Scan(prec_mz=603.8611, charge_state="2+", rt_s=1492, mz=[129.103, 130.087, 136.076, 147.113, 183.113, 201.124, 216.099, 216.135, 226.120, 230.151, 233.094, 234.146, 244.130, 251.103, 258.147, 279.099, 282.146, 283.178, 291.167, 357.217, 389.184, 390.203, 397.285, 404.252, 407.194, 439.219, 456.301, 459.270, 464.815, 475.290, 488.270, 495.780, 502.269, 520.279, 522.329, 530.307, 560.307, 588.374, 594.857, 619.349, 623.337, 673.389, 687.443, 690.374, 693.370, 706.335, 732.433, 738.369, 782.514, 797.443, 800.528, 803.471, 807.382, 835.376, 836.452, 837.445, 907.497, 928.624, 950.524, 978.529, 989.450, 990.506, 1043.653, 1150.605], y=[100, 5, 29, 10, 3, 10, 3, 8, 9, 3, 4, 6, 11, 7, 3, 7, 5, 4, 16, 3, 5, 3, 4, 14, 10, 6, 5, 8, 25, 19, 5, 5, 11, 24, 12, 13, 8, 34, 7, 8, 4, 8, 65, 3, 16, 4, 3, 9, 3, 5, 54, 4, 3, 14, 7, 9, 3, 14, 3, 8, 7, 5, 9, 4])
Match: YDKLVLALGSK
Confidence in the match: near certain
PTMs: none; Error: +4.7 ppm; Intensity explained: 73%; Bonds covered: 10 of 10; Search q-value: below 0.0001; Organism: Nitratidesulfovibrio vulgaris; Precursor neutral mass: 1205.708 Da
Labelled peaks: y1-H2O at 129.10 | y1-NH3 at 130.09 | Y immonium at 136.08 | y1 at 147.11 | y2-H2O at 216.14 | y2 at 234.15 | int(DK) at 244.13 | a2 at 251.10 | int(LGS) at 258.15 | b2 at 279.10 | y3 at 291.17 | int(DKL) at 357.22 | b3-H2O at 389.18 | int(LVLA) at 397.29 | y4 at 404.25 | b3 at 407.19 | y9-NH3²⁺ at 456.30 | y9²⁺ at 464.82 | y5 at 475.29 | b4-H2O at 502.27 | b4 at 520.28 | y10²⁺ at 522.33 | y6 at 588.37 | p-H2O²⁺ at 594.86 | b5 at 619.35 | y7 at 687.44 | b6 at 732.43 | y8-H2O at 782.51 | y8 at 800.53 | b7 at 803.47 | y9 at 928.62 | y10 at 1043.65
Further peaks fit a co-eluting peptide: EVAAYLGINEK (2+, m/z 603.82): y3 at 390.20 | y5 at 560.31 | y6 at 673.39 | y7 at 836.45 | y8 at 907.50 | y9 at 978.53

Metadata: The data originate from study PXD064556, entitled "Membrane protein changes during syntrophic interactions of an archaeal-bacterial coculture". The study covers Nitratidesulfovibrio vulgaris str. Hildenborough and Methanococcus maripaludis S2. Conditions of this sample: material: whole cells; medium: CCMA medium, anaerobic, 37 °C; time: stationary phase. Protease: trypsin. Mass spectrometer Orbitrap Exploris 480, fragmentation HCD.